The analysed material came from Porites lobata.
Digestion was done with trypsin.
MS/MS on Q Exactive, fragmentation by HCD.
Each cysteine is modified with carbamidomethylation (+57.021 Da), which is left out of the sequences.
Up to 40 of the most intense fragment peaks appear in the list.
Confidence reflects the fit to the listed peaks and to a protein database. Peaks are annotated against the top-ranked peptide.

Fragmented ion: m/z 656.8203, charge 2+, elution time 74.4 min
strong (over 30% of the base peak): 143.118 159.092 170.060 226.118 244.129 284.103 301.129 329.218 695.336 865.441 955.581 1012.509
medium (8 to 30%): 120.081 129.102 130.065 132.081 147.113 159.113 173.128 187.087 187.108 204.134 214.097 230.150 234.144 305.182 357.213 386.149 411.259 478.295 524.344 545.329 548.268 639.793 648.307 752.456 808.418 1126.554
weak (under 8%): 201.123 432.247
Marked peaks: 147.113 y1, 234.144 y2, 305.182 y3, 548.268 y5, 695.336 y6, 808.418 y7, 865.441 y8, 1012.509 y9, 1126.554 y10, 301.129 b2, 129.102 y1-H2O, 284.103 b2-NH3, 648.307 precursor-NH3²⁺, 120.081 imm F, 159.092 imm W
Match: WNFGLFNEASK [secure, 99%]
Modifications: none
Molecular formula: C62H85N15O17
Precursor mass error: +1.0 ppm
Bond coverage: 9 of 10
Observed mass: 1311.626 Da
Order not fixed by the main ion series: N7-E8
Probably co-isolated: VSGIPTLVLLDGK (2+), giving 187.108 b2, 204.134 y2, 244.129 b3, 357.213 b4, 432.247 y4, 545.329 y5, 955.581 y9